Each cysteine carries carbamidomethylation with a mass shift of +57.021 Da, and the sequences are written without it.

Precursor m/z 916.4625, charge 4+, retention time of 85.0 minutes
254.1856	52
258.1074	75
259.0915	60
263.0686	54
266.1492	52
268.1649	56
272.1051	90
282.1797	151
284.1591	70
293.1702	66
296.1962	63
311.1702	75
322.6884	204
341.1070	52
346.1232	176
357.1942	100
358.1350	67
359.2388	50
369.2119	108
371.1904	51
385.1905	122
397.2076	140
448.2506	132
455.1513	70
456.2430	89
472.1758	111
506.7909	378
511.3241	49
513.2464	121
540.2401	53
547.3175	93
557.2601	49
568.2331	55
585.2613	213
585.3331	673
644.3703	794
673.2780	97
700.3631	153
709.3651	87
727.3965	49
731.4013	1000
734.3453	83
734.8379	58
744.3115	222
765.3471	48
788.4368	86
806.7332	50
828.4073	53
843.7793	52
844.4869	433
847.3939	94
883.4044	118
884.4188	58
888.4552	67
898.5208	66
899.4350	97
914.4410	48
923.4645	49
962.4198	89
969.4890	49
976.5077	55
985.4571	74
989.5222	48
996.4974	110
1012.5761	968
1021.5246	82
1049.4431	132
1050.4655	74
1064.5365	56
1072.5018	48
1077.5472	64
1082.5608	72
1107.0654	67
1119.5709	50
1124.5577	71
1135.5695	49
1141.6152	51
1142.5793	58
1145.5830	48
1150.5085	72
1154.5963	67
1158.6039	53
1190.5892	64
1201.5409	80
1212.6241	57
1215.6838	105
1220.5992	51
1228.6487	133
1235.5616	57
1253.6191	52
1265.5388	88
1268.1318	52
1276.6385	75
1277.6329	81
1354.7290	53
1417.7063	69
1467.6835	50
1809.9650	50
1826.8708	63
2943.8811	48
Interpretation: AMS[Phospho]LQCAPTEKPLSDTIKSPVVSEPAISPVSSVR isolated at M+1 - medium, 80%; alternatively AMSLQCAPTEKPLSDTIKS[Phospho]PVVSEPAISPVSSVR isolated at M+1 - very low, 5%
Positional isomers that this scan does not fully resolve.
Protein: Neurofilament protein (NF220, Q25388) | Protein positions: 671-704
Fragment matches (best match): {"y4": 448.2506, "y5": 547.3175, "y6": 644.3703, "y6++": 322.6884, "y7": 731.4013, "y8": 844.4869, "y10": 1012.5761, "y10++": 506.7909, "y11": 1141.6152, "y12": 1228.6487, "b3-H3PO4": 272.1051, "b4-H3PO4": 385.1905, "b5-H3PO4": 513.2464, "b6-H3PO4": 673.2780, "b7-H3PO4": 744.3115, "b24-H3PO4++": 1276.6385, "internal-SPV-H2O": 266.1492, "internal-PAI": 282.1797, "internal-SPV": 284.1591, "internal-PVV": 296.1962, "internal-PAIS": 369.2119, "internal-SPVS": 371.1904, "internal-PTEK": 456.2430}

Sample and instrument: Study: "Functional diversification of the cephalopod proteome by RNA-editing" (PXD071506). The study covers Homo sapiens and Doryteuthis pealeii. enzyme=trypsin. The peptide ions were fragmented by HCD; the mass spectrometer was Orbitrap Exploris 480.